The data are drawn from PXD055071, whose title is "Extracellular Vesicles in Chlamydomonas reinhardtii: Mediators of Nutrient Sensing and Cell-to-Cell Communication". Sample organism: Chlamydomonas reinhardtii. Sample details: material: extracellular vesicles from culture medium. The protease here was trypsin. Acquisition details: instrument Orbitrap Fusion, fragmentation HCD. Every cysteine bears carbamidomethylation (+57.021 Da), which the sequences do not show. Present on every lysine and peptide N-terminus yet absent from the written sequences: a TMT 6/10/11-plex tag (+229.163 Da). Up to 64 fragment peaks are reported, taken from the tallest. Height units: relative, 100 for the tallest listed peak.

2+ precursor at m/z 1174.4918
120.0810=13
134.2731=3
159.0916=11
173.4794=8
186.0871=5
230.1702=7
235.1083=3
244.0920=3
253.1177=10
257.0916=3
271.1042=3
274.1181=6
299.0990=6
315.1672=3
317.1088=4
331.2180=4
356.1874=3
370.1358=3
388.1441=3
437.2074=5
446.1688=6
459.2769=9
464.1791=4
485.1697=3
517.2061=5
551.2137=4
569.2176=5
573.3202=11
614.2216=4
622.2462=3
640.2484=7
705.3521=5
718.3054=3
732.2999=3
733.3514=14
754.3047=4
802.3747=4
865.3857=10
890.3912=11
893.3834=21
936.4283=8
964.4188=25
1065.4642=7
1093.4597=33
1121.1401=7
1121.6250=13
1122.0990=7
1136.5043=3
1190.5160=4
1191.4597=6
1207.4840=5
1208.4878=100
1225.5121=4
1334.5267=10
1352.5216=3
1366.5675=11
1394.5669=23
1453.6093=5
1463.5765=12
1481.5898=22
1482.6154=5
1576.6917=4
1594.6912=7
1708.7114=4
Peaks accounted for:
1208.4878 → b8
1093.4597 → b7
964.4188 → b6
1394.5669 → b9
1481.5898 → b10
893.3834 → b5
733.3514 → b4
120.0810 → F immonium
1463.5765 → b10-H2O
159.0916 → W immonium
1366.5675 → y13-H2O
573.3202 → b3
253.1177 → y2
865.3857 → a5
459.2769 → b2
936.4283 → a6
1594.6912 → b11
640.2484 → y7
1065.4642 → a7
230.1702 → tag ion
274.1181 → int WS
1191.4597 → b8-NH3
1453.6093 → a10
569.2176 → y6
705.3521 → a4
186.0871 → int NA
331.2180 → b1
551.2137 → y6-H2O
1576.6917 → b11-H2O
317.1088 → int GDGS
1708.7114 → b12
754.3047 → y8
315.1672 → int SLN
235.1083 → y2-H2O
244.0920 → int AGD
622.2462 → y7-H2O
Possible peptides:
1. TQNCCAEDWSLNAGDGSFS (confidence 0.99)
Modifications: only the fixed ones
Formula: C93[13C]4H143N26[15N]O37S2
Calculated mass: 2346.9684 Da
Precursor error: +0.3 ppm
Explained intensity: 75%
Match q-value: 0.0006
Source protein: Pherophorin domain-containing protein (CHLRE_02g094450v5, A0A2K3E1H8)
Termini: one end was not made by the enzyme
Order taken from the database: G14-S17, F18-S19